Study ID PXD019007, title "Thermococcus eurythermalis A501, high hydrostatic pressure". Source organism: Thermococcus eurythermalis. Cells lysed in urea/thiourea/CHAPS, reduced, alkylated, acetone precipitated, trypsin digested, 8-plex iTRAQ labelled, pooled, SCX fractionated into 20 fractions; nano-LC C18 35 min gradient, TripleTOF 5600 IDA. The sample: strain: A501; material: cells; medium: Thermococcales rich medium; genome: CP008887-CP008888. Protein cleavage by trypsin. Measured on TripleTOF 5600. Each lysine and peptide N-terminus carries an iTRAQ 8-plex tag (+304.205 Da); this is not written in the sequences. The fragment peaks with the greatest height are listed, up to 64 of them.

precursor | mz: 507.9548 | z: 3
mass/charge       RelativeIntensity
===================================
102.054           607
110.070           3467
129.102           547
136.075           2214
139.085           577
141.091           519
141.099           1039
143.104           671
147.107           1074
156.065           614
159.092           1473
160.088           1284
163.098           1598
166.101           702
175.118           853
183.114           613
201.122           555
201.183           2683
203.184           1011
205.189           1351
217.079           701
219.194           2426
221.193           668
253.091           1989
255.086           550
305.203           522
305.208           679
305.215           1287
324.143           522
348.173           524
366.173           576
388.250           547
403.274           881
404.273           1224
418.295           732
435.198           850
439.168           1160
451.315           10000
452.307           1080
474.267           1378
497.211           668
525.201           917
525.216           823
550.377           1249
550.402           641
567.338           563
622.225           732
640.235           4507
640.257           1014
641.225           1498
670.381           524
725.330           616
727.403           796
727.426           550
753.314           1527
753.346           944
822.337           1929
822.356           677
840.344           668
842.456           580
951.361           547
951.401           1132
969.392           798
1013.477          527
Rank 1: VYIDGPVGIER, 0.90
PTMs: only the fixed ones
Precursor error: -5.2 ppm
Cleavages seen: 6 of 10
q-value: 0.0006
Species: Thermococcus eurythermalis
Order not fixed by the main ion series: I3-D4, P6-V7, G8-E10
Assignments:
m/z 102.054: immonium E
m/z 136.075: immonium Y
m/z 175.118: y1+
m/z 305.208: intact tag
m/z 404.273: b1+
m/z 474.267: y4+
m/z 567.338: b2+
m/z 670.381: y6+
m/z 727.403: y7+